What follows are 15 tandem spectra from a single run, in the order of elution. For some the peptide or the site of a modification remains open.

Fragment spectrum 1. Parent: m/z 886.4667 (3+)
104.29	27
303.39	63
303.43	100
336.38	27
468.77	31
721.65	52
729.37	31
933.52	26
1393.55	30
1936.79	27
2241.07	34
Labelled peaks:
b13++	729.37
First choice: SISNKELSDLIEQLQKNADQVER
Estimated probability: 0.50

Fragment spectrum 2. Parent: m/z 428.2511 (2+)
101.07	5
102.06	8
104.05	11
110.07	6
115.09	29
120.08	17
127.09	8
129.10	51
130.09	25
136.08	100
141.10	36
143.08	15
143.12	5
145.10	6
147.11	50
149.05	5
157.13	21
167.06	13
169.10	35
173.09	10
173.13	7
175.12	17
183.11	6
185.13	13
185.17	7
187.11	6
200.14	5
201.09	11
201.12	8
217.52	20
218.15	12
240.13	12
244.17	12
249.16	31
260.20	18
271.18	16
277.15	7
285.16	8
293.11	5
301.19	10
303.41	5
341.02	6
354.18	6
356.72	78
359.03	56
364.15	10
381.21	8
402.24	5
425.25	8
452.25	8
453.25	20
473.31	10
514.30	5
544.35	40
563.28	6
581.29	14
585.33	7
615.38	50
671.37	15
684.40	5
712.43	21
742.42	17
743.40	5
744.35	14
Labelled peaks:
y1-H2O	129.10
y1	147.11
y1-NH3	130.09
a2	157.13
y7	742.42
y6	671.37
b2	185.13
y3	301.19
imm. E	102.06
y2-NH3	187.11
imm. Q	101.07
First choice: LAEQLPGK
Estimated probability: 0.55

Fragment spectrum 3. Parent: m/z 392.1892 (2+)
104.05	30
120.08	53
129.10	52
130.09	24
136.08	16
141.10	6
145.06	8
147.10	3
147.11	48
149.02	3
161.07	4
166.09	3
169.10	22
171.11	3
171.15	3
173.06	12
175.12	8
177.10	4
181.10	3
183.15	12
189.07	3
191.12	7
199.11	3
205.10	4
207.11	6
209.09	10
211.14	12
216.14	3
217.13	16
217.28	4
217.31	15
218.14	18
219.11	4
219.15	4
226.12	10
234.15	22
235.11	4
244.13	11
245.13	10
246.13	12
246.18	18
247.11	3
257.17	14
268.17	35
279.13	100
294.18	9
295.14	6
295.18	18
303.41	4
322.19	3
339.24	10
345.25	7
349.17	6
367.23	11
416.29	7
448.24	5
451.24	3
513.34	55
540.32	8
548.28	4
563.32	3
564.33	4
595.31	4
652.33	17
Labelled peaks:
imm. F	120.08
y1-H2O	129.10
y1	147.11
imm. M	104.05
y1-NH3	130.09
y2	234.15
y6	652.33
y3	349.17
y4	448.24
y5	595.31
a2	161.07
b2	189.07
y2-H2O	216.14
First choice: MGFVDSK
Estimated probability: 0.95
Mass error: +0.7 ppm; Cleavages seen: 6 of 6; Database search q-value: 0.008; Protein match: Dipeptidyl peptidase 4 (Dpp4, P28843); Organism: Mus musculus

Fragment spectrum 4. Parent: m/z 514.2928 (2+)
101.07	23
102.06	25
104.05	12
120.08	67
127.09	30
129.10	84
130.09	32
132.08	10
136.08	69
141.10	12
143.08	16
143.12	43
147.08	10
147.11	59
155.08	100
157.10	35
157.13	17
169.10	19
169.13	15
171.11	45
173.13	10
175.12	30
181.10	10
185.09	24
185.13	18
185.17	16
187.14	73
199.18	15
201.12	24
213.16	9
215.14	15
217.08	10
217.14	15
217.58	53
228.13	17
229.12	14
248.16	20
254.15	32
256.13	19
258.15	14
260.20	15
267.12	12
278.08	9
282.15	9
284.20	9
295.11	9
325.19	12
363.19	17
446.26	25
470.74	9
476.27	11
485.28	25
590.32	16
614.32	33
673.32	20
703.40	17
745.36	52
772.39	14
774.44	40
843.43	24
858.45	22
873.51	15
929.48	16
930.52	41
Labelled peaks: no ion series assigned
First choice: not identified

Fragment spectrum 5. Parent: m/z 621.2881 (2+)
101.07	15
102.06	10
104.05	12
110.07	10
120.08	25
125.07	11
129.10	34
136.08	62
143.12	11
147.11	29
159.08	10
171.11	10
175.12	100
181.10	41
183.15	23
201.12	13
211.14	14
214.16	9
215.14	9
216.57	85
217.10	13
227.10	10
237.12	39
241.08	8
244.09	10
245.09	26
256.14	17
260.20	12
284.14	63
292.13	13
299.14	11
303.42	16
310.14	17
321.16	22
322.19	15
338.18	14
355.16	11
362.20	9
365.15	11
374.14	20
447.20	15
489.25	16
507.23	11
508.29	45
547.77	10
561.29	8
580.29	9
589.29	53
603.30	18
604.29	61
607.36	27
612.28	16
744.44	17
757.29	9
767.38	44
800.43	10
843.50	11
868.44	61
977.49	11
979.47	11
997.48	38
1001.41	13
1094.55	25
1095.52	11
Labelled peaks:
y1	175.12
y7	868.44
parent-CH4SO++	589.29
y4	508.29
y6	767.38
b2-CH4SO	181.10
y8	997.48
y5	607.36
b2	245.09
imm. F	120.08
b3	374.14
b3-CH4SO	310.14
parent-H2O++	612.28
y2	322.19
a2	217.10
imm. M	104.05
y8-H2O	979.47
y9++	547.77
imm. E	102.06
First choice: M[+15.9949]PETC[+57.0215]VSVFR
Estimated probability: 0.99
Mass error: +2.9 ppm; Cleavages seen: 8 of 9; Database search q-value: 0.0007; Protein match: Pancreatic secretory granule membrane major glycoprotein GP2 (Gp2, Q9D733); Organism: Mus musculus

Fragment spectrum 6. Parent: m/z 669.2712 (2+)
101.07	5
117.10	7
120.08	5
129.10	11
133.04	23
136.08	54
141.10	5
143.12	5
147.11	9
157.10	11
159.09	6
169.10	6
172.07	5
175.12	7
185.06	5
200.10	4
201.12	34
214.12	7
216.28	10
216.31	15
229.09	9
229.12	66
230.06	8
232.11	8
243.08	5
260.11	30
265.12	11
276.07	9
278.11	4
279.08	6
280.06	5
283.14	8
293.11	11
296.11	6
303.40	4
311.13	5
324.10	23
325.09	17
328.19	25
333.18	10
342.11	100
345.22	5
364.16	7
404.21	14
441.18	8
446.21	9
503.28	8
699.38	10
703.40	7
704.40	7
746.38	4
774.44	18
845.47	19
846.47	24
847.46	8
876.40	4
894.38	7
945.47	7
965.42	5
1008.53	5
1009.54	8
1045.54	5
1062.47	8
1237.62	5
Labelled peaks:
imm. Y	136.08
a1	133.04
y1-H2O	129.10
y1	147.11
b2	276.07
y9	1062.47
y7	894.38
imm. F	120.08
y8	965.42
First choice: C[+57.0215]DPAGYYC[+57.0215]GFK
Estimated probability: 0.70

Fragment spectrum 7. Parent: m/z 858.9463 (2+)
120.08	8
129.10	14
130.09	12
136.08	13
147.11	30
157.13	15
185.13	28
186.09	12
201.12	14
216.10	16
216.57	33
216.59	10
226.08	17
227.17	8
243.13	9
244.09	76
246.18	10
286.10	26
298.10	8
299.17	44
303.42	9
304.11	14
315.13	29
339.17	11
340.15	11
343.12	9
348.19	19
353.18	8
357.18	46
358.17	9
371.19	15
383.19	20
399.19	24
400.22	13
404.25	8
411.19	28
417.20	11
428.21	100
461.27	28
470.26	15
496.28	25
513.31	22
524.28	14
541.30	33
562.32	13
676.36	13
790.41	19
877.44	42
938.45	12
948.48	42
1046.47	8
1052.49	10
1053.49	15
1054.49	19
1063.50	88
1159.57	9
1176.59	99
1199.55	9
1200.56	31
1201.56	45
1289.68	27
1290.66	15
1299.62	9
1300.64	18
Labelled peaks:
y10	1176.59
y9	1063.50
b3	357.18
y7	877.44
y8	948.48
b5	541.30
y1	147.11
y4	496.28
a5	513.31
b4	470.26
int. ALDA	371.19
b5-NH3	524.28
a2	201.12
y1-H2O	129.10
imm. Y	136.08
y1-NH3	130.09
b3-H2O	339.17
b3-NH3	340.15
y10-NH3	1159.57
y9-NH3	1046.47
imm. F	120.08
First choice: DIQLALDAAFYTTFK
Estimated probability: 0.60
Other contenders: DILQALDAAFYTTFK, 0.15
The order of two neighbouring residues is in doubt.
Probable co-eluting peptide: ESSLVFDSQSSSISNK, 2+, precursor 857.91. Ions: b3 304.11, y3 348.19, b4 417.20, y4 461.27, y10 1052.49, y11 1199.55

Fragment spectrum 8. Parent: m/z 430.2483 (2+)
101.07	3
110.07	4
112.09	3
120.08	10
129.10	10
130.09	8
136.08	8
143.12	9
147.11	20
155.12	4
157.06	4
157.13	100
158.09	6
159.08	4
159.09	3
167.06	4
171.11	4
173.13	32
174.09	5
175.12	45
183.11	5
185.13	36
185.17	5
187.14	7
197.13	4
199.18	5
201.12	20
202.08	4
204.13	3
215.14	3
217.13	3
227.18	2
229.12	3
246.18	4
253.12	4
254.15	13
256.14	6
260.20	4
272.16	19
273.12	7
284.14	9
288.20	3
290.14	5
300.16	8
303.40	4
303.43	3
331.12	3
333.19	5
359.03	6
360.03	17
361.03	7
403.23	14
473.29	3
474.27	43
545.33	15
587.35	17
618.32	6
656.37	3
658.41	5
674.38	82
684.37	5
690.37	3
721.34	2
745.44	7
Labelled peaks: no ion series assigned
First choice: unassigned

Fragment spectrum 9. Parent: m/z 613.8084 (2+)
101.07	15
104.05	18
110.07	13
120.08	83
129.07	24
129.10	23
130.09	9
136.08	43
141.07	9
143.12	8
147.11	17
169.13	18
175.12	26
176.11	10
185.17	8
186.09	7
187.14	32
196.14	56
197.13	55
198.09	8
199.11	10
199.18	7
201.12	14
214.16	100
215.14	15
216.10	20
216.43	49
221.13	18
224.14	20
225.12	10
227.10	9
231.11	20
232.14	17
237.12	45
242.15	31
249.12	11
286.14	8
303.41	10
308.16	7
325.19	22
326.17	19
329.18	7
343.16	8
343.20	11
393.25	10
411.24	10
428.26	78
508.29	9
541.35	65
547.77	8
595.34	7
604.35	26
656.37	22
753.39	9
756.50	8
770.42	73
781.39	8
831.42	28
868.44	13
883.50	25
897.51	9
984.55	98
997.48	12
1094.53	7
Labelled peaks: no ion series assigned
First choice: no peptide assigned

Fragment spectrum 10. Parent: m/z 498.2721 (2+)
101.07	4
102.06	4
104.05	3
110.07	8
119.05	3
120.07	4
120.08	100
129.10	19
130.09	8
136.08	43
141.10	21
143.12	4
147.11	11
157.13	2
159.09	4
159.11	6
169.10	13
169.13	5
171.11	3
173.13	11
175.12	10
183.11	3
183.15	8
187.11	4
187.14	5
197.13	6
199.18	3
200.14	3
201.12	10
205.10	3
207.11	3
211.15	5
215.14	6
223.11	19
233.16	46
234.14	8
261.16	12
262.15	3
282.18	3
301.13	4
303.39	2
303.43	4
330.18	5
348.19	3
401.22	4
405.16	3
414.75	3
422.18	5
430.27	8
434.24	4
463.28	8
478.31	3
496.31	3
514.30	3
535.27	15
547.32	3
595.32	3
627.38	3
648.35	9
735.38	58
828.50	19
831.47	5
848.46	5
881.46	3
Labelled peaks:
imm. F	120.08
y6	735.38
a2	233.16
y4	535.27
b2	261.16
int. LS-CO	173.13
int. LS	201.12
y1	175.12
y5	648.35
y7	848.46
y3	422.18
b3-H2O	330.18
b3	348.19
int. LS-H2O	183.11
y2	262.15
y3-NH3	405.16
First choice: FLSILC[+57.0215]SR
Estimated probability: 0.98
Mass error: +2.7 ppm; Cleavages seen: 7 of 7; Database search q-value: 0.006; Protein match: Annexin A4 (Anxa4, P97429); Organism: Mus musculus

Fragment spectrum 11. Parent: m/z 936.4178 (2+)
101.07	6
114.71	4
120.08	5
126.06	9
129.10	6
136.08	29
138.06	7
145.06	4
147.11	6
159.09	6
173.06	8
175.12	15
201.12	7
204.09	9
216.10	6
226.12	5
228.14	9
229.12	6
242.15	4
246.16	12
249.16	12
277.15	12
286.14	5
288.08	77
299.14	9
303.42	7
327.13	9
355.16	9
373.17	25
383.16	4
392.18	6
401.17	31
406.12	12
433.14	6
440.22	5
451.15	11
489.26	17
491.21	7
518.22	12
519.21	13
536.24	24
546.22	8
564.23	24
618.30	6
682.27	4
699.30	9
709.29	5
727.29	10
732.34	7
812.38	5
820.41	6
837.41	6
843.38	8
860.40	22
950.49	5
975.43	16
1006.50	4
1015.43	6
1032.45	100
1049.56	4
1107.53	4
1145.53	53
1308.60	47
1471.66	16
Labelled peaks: no ion series assigned
First choice: no reliable match

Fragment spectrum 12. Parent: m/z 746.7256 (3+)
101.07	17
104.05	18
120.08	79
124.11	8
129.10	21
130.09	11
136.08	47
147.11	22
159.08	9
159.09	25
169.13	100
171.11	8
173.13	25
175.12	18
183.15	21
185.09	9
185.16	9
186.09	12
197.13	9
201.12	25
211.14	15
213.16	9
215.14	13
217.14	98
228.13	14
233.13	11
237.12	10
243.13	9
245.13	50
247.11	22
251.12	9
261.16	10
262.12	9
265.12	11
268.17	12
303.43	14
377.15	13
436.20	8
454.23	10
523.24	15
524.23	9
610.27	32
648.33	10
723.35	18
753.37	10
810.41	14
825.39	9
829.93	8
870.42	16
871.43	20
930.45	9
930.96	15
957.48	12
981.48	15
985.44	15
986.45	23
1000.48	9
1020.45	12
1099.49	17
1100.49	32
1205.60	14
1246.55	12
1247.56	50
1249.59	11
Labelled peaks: no ion series assigned
First choice: unidentified
A peptide near this m/z would explain some peaks: LMFNDFLSSSSDK, 2+, precursor 745.85. Ions: y1 147.11, b2 245.13, y4 436.20, y5 523.24, y6 610.27, y7 723.35, y8 870.42, y9 985.44, y10 1099.49, y11 1246.55

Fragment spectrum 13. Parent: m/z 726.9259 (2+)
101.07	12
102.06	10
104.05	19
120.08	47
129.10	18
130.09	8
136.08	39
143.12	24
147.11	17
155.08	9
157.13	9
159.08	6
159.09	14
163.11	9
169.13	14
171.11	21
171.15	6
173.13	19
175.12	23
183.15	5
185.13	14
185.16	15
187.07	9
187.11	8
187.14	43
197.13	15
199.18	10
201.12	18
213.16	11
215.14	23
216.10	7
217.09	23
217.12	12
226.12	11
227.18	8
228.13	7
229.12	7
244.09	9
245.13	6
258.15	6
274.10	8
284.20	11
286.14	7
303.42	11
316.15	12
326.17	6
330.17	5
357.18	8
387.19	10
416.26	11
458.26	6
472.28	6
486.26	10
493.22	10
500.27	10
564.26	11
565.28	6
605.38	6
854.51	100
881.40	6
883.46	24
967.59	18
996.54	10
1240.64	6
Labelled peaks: no ion series assigned
First choice: not identified

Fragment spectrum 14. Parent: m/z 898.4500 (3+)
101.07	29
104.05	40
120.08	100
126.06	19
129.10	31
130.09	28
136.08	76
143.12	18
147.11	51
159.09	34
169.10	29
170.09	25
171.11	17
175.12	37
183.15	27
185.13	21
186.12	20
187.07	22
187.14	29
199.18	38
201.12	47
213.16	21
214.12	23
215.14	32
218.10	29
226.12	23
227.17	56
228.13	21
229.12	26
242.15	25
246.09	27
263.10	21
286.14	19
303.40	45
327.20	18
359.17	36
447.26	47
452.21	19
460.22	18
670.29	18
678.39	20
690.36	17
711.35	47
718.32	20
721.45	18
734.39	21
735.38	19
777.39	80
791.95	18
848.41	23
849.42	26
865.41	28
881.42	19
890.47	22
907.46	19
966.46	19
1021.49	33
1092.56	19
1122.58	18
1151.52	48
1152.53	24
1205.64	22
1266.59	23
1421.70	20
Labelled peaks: no ion series assigned
First choice: not identified

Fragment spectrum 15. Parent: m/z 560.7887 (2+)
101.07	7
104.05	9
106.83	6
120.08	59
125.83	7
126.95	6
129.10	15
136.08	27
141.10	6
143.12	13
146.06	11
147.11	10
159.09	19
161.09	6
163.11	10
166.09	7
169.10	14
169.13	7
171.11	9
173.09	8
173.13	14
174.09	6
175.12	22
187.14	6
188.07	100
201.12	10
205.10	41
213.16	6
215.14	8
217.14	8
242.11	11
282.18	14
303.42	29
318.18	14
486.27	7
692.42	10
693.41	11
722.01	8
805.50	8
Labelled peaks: no ion series assigned
First choice: no confident match

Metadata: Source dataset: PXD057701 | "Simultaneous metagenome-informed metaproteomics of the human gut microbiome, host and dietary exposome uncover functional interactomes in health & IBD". Species listed for the study: Homo sapiens and Mus musculus. Stool lysed in 5% SDS, S-trap tryptic digestion, Oasis HLB cleanup; nanoUPLC HSS T3 C18, 155 min gradient; Q Exactive HF-X data-dependent Top10 label-free acquisition. Protein cleavage by trypsin. For these spectra the fragmentation method was HCD.